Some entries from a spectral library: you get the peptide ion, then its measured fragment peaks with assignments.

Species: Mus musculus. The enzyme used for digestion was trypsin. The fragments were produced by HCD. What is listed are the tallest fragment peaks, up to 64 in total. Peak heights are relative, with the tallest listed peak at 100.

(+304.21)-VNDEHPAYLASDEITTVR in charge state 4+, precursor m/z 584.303
'136.076','5' "Y immonium"; '141.102','2' "int PA-CO"; '157.061','4'; '158.092','2' "y1-NH3"; '169.097','4' "int PA";
'175.071','3' "int SD-CO"; '175.119','15' "y1"; '185.056','4' "int SD-H2O"; '197.128','3' "int IT-H2O"; '203.066','8' "int SD";
'215.139','4' "int IT"; '217.082','3' "int DE-CO"; '238.645','2' "y4++"; '245.077','9' "int DE"; '256.093','2';
'257.161','5' "y2-NH3"; '274.188','8' "y2"; '332.109','5' "int SDE"; '332.161','8' "int PAY"; '375.235','23' "y3";
'404.283','2' "b1"; '432.257','5'; '436.234','2'; '440.262','2'; '445.245','3' "int PAYL";
'450.231','17' "b5++"; '458.273','2' "y4-H2O"; '459.256','3' "y4-NH3"; '476.282','100' "y4"; '498.757','6' "b6++";
'516.282','2' "int PAYLA"; '520.279','5'; '533.775','2'; '534.276','34' "b7++"; '589.367','40' "y5";
'601.810','22'; '615.307','5'; '615.807','79' "b8++"; '633.353','15' "b3"; '658.352','9';
'671.849','4'; '672.349','65' "b9++"; '700.399','6' "y6-H2O"; '707.868','35' "b10++"; '718.342','4';
'718.410','18' "y6"; '742.379','12' "b11-H2O++"; '751.385','7' "b11++"; '762.396','16' "b4"; '799.892','7' "b12-H2O++";
'808.396','3'; '808.897','46' "b12++"; '833.437','13' "y7"; '847.383','2'; '859.422','6';
'864.414','8' "b13-H2O++"; '871.460','5' "a5"; '872.919','2'; '873.419','43' "b13++"; '898.452','2';
'899.454','31' "b5"; '902.458','3' "y8-H2O"; '920.469','14' "y8"; '991.505','3' "y9"
Confidence in the match: almost certain

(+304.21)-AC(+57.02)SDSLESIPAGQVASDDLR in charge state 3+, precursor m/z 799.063
'120.081','3'; '125.397','4'; '125.508','3'; '136.075','8'; '141.102','6' "int PA-CO";
'169.097','5' "int PA"; '173.128','4' "int SL-CO"; '175.119','6' "y1"; '181.061','3'; '199.071','4';
'201.123','2' "int SL"; '216.050','7'; '226.082','3'; '226.118','5' "int PAG"; '230.170','2';
'243.134','3' "int LE"; '272.088','3'; '288.203','26' "y2"; '312.155','5'; '321.210','4';
'344.109','3'; '354.176','7' "int PAGQ"; '376.251','6' "b1"; '403.229','6' "y3"; '404.185','4';
'410.240','3'; '413.190','6'; '446.729','3'; '451.320','5'; '453.245','2' "int PAGQV";
'458.152','4'; '460.727','7'; '536.281','7' "b2"; '564.784','6' "y11++"; '568.764','2';
'580.363','4'; '605.288','4' "y5"; '621.214','3'; '623.316','3' "b3"; '636.315','15';
'651.399','3'; '676.326','10' "y6"; '738.340','17' "b4"; '771.382','5'; '775.395','5' "y7";
'807.362','21' "b5-H2O"; '825.373','38' "b5"; '841.368','3'; '887.501','3'; '888.001','10';
'920.449','3' "b6-H2O"; '938.458','12' "b6"; '960.474','11' "y9"; '961.563','5'; '1031.508','5' "y10";
'1067.499','8' "b7"; '1110.560','3' "y11-H2O"; '1111.546','4' "y11-NH3"; '1128.562','100' "y11"; '1136.520','36' "b8-H2O";
'1154.531','12' "b8"; '1249.605','9' "b9-H2O"; '1267.618','4' "b9"; '1328.678','3' "y13"
Confidence in the match: almost certain

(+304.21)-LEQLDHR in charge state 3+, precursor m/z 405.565
'136.076','9'; '156.077','3'; '156.593','9' "y2++"; '157.108','2' "y1-H2O"; '158.092','3' "y1-NH3";
'175.119','32' "y1"; '182.081','2'; '195.655','3'; '196.587','2'; '197.128','4';
'202.086','3'; '208.097','4'; '214.106','4' "y3++"; '219.113','2'; '230.171','2';
'240.098','4'; '252.146','2'; '253.093','3' "int DH"; '265.118','4'; '270.648','4' "y4++";
'274.174','2'; '277.141','3'; '293.113','7'; '294.167','6' "y2-H2O"; '295.151','4' "y2-NH3";
'304.230','2'; '305.214','35' "cleaved tag"; '308.161','3'; '312.178','100' "y2"; '325.672','2' "y5-H2O++";
'326.164','8' "y5-NH3++"; '348.256','2'; '364.187','9'; '376.251','17'; '381.680','5';
'382.735','5'; '388.288','4'; '390.303','18' "a1"; '409.194','2' "y3-H2O"; '417.295','3';
'418.298','60' "b1"; '427.205','19' "y3"; '435.223','3'; '447.289','27'; '451.321','3';
'519.346','6' "a2"; '540.289','15' "y4"; '546.361','7'; '547.341','42' "b2"; '550.272','2';
'564.368','10'; '629.394','2'; '641.312','2'; '647.405','5' "a3"; '650.337','2' "y5-H2O";
'651.321','9' "y5-NH3"; '668.347','8' "y5"; '675.400','19' "b3"; '709.339','9'; '712.349','6';
'713.346','7'; '762.352','6'; '797.389','4' "y6"; '903.511','2' "b5"
Confidence in the match: almost certain

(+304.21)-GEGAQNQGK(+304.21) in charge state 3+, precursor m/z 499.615
'181.061','3'; '194.647','3'; '198.087','2'; '200.103','3' "int AQ"; '209.056','4';
'225.098','4'; '226.082','19'; '226.164','2' "y1++"; '230.170','5'; '238.082','4';
'243.109','14' "int QN"; '254.675','3' "y2++"; '274.654','5'; '297.120','2'; '305.214','8' "cleaved tag";
'309.699','9'; '310.173','10'; '310.191','3' "y3-NH3++"; '337.114','6'; '349.114','4';
'349.694','2'; '350.185','3'; '354.141','4'; '358.207','13'; '358.698','5';
'362.236','7' "b1"; '377.109','2'; '388.288','12'; '394.136','4'; '413.724','2';
'422.236','3'; '430.750','3'; '431.223','4'; '449.734','2'; '451.321','28' "y1";
'463.285','2' "a2"; '488.265','2'; '491.279','18' "b2"; '493.941','6' "p-NH3+++"; '495.253','6';
'507.340','4'; '508.342','100' "y2"; '530.290','9' "b3-H2O"; '547.297','4'; '548.300','88' "b3";
'591.343','21' "a4"; '601.327','10' "b4-H2O"; '618.337','3'; '619.337','84' "b4"; '619.375','12' "y3-NH3";
'636.363','7'; '636.401','14' "y3"; '715.407','4'; '716.391','11'; '719.402','8' "a5";
'729.387','2' "b5-H2O"; '733.418','11' "y4-NH3"; '744.385','4'; '747.396','52' "b5"; '750.444','14' "y4";
'764.423','3'; '827.423','12'; '844.457','4'; '861.438','14' "b6"
Confidence in the match: almost certain